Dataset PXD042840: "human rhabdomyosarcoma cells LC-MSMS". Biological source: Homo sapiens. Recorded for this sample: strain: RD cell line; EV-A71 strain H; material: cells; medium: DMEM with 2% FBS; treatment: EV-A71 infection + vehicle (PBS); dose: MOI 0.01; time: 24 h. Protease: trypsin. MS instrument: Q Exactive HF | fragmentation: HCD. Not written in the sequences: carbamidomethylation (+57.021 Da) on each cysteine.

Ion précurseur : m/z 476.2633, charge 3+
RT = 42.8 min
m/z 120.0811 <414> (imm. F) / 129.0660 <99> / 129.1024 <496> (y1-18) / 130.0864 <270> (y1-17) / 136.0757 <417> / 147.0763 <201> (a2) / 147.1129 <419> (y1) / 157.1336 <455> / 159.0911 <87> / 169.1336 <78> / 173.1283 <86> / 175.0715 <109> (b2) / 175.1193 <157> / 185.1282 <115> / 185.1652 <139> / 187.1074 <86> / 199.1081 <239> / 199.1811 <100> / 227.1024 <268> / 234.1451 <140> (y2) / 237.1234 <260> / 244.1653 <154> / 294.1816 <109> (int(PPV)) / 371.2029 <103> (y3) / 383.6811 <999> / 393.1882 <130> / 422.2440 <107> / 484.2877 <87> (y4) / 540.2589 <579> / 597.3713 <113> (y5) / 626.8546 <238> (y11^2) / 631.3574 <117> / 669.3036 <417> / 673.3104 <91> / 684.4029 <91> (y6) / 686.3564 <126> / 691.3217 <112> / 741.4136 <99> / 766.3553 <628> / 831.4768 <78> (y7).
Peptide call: SSPPVQFSLLHSK (confident)
Theoretical neutral mass: 1425.7616 Da
Mass error: +4.5 ppm
Bond coverage: 8 of 12
Protein: AP-2 complex subunit alpha-1 (AP2A1, O95782)
Location: 517-529
Precursor neutral mass: 1425.768 Da